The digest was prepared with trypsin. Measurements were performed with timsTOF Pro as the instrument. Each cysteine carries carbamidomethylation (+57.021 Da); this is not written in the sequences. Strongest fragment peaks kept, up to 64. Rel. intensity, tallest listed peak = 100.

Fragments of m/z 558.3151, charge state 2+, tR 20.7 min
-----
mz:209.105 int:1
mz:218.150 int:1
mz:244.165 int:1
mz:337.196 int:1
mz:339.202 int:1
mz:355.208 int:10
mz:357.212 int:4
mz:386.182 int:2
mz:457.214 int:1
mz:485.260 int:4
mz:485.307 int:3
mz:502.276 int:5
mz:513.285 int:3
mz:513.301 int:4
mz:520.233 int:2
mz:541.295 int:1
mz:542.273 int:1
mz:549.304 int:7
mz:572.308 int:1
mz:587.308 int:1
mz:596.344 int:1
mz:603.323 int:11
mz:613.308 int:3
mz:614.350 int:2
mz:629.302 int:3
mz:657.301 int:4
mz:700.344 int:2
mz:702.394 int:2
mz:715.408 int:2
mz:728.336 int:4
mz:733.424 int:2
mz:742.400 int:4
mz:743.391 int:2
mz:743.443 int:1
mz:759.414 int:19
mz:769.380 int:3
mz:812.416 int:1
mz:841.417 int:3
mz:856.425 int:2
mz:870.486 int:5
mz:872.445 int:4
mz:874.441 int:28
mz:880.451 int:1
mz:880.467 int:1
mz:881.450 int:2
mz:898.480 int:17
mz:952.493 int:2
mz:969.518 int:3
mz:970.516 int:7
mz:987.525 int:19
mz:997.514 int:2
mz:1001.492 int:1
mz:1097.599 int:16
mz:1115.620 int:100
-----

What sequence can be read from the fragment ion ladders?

Precursor (2+) at m/z 558.3151: neutral mass 1114.616 Da.

Starting from water plus a proton (19.018), the y series reads from the C-terminus:
y2 218.150: +199.132 = possibly A + K (order not shown)
y3 355.208: +137.058 = H
y4 502.276: +147.068 = F
y5 603.323: +101.047 = T
y6 702.394: +99.071 = V
y7 759.414: +57.020 = G
y8 874.441: +115.027 = D
y9 987.525: +113.084 = L/I
What is left from the last y ion to MH+: 128.10 = K

The b ions, taken from the N-terminus, build up from a proton (1.007):
b? 357.212: +356.205 = an unassigned stretch
b? 513.301: +156.089 = possibly R, or G + V (order not shown)
b? 614.350: +101.049 = T
b? 898.480: +284.130 = possibly F + H (order not shown)
b? 969.518: +71.038 = A
Between the last b ion and the whole peptide (MH+ - H2O): 128.09 = K

For the matched peptide, KLDGVTFHAK, the calculated mass is 1114.613 Da. These steps cannot tell L from I.

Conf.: 0.99
Peak annotations: 1115.620: precursor; 874.441: y8; 987.525: y9; 759.414: y7; 898.480: b8; 603.323: y5; 355.208: y3; 549.304: precursor-H2O 2+; 870.486: a8; 502.276: y4; 357.212: b3; 513.301: b5; 485.260: b9 2+; 485.307: a5; 969.518: b9; 856.425: y8-H2O; 702.394: y6; 614.350: b6; 386.182: int(TFH); 881.450: b8-NH3; 952.493: b9-NH3; 218.150: y2; 337.196: y3-H2O; 880.467: b8-H2O; 209.105: int(HA); 339.202: b3-H2O; 596.344: b6-H2O